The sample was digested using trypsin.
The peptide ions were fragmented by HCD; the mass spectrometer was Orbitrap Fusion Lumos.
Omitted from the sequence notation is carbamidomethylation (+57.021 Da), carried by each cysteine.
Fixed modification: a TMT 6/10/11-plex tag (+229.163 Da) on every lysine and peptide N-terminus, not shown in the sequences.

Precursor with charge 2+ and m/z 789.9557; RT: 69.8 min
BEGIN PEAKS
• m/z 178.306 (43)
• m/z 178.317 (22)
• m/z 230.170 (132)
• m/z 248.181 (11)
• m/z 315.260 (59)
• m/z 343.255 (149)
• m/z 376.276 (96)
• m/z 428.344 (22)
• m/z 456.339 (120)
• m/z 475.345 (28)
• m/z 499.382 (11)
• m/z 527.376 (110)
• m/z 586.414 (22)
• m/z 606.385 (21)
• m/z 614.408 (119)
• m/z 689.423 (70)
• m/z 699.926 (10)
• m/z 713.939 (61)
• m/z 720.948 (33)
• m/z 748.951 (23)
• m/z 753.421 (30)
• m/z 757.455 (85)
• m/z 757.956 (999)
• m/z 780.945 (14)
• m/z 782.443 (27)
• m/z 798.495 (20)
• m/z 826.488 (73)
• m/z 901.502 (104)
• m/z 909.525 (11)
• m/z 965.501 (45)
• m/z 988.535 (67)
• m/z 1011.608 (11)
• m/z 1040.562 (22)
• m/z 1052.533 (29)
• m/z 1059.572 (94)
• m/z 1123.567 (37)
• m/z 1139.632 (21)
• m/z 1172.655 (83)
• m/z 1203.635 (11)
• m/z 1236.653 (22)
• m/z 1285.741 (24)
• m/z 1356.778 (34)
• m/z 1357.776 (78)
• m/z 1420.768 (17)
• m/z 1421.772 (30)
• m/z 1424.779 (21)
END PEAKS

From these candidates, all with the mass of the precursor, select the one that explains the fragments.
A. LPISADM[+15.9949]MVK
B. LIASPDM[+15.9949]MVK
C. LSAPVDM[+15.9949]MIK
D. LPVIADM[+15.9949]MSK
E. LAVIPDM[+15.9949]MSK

Option: B; peptide: LIASPDM[+15.9949]MVK.

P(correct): 0.95
Peaks accounted for:
757.956 → prec-CH4SO^2
343.255 → b1
230.170 → tag ion
456.339 → b2
614.408 → b4
527.376 → b3
901.502 → y6-CH4SO
376.276 → y1
1059.572 → y8-CH4SO
1172.655 → y9-CH4SO
826.488 → b6
689.423 → y4-CH4SO
988.535 → y7-CH4SO
315.260 → a1
965.501 → y6
1123.567 → y8
753.421 → y4
1052.533 → y7
475.345 → y2
428.344 → a2
1040.562 → b8-CH4SO
1236.653 → y9
586.414 → a4
1139.632 → b9-CH4SO
606.385 → y3
798.495 → a6
780.945 → prec-H2O^2
1203.635 → b9
499.382 → a3
909.525 → b7-CH4SO